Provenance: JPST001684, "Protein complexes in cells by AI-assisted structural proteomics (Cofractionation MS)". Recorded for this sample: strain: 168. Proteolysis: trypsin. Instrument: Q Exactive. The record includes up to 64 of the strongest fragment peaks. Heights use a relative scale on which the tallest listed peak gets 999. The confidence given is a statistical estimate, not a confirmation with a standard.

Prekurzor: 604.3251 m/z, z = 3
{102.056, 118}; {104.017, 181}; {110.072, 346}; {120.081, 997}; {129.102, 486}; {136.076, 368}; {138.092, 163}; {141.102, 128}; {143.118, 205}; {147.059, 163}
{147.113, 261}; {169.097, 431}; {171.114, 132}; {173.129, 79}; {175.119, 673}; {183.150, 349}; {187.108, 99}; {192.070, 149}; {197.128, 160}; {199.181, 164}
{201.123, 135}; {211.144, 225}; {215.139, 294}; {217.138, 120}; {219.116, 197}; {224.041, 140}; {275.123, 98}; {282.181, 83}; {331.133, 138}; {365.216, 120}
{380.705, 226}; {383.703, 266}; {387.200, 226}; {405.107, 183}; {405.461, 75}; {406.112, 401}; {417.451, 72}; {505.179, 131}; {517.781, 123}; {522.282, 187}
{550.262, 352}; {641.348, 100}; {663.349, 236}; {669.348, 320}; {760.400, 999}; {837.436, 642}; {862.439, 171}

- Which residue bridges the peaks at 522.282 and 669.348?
  Difference 147.066, in line with phenylalanine (F) (residue mass 147.068).

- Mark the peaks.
  175.119 is y1, 387.200 is y3, 550.262 is y4, 663.349 is y5, 760.400 is y6, 380.705 is y6^2, 522.282 is b4, 669.348 is b5, 383.703 is b6^2, 837.436 is b7, 517.781 is b9-NH3^2, 102.056 is a1, 141.102 is int PA-CO, 169.097 is int PA, 183.150 is int PL-CO, 197.128 is int LT-H2O, 211.144 is int PL, 215.139 is int LT, 282.181 is int PAL, 110.072 is imm(H), 120.081 is imm(F), 136.076 is imm(Y)

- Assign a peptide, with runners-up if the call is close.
  ERVHFPALTPLYPDR
How sure: 0.99